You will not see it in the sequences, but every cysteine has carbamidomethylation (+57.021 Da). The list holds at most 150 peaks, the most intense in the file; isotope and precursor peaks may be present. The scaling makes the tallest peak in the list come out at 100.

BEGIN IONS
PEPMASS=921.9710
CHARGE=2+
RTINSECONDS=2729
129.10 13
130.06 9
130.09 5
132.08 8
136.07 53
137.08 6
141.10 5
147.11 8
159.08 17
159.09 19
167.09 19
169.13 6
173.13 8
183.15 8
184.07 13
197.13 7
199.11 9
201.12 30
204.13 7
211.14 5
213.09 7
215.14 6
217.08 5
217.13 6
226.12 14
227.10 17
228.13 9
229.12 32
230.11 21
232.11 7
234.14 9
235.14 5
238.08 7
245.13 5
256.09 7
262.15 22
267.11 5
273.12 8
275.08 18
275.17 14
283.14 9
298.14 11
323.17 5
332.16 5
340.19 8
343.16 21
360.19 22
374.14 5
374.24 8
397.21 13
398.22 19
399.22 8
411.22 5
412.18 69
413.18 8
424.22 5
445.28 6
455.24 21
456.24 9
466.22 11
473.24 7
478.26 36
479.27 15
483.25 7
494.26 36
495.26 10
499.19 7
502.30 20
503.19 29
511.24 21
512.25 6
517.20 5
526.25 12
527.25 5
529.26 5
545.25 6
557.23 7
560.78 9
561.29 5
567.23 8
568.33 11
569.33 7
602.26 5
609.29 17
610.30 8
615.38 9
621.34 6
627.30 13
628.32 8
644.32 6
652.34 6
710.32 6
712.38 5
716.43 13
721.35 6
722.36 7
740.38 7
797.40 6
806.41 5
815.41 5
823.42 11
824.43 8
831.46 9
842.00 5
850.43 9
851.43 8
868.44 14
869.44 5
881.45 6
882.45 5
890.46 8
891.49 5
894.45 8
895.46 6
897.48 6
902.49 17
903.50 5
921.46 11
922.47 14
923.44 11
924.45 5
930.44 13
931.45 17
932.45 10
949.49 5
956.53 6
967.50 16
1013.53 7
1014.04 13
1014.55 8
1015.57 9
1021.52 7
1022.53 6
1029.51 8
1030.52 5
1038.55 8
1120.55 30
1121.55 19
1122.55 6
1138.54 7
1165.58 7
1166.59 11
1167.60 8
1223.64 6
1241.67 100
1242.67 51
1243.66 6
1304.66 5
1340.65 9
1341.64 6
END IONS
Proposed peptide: no reliable match

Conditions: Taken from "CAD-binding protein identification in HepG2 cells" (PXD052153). This one is from Homo sapiens. Recorded for this sample: strain: HepG2; material: cell lysate; genotype: stable expression of FLAG-tagged CAD; treatment: pull-down with bait FLAG-CAD; extract: anti-FLAG M2 affinity purification, on-bead tryptic digest. Protein digestion was performed with trypsin. Note that the data were acquired on Q Exactive with HCD fragmentation.